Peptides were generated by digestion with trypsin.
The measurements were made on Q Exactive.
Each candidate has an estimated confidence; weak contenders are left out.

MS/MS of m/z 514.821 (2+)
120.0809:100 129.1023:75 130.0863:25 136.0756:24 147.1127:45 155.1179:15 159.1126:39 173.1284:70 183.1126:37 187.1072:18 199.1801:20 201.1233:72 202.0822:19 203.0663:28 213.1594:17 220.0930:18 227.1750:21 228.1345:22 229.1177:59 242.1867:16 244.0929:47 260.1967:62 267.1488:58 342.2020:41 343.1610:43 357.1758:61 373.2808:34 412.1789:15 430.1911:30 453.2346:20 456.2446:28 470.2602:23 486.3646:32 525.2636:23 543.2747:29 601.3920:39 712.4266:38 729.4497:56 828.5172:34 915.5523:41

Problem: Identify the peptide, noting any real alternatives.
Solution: LSVQDLILK
Certainty: firm

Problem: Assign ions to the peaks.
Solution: y1-H2O (129.1023); y1-NH3 (130.0863); y1 (147.1127); internal SV-CO (159.1126); a2 (173.1284); b2-H2O (183.1126); internal SV (187.1072); internal LI-CO (199.1801); b2 (201.1233); internal LI (227.1750); internal VQ (228.1345); internal DL (229.1177); y2-H2O (242.1867); internal QD (244.0929); y2 (260.1967); internal DLI (342.2020); internal VQD (343.1610); internal QDL (357.1758); y3 (373.2808); internal SVQD (430.1911); internal VQDL (456.2446); internal QDLI (470.2602); y4 (486.3646); b5-H2O (525.2636); b5 (543.2747); y5 (601.3920); y6-NH3 (712.4266); y6 (729.4497); y7 (828.5172); y8 (915.5523)

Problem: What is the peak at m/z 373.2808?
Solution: That's y3 at m/z 373.2808, in other words the last 3 residues (ILK), charge 1+.

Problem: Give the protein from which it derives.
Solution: Nephrocystin 3-like N-terminal domain-containing protein (CC77DRAFT_972484, A0A177D8A3, Alternaria alternata), residues 766 to 774; the same sequence is also encoded elsewhere (other genes: 1).

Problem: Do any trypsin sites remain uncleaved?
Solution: None.

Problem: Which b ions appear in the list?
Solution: b2 and b5.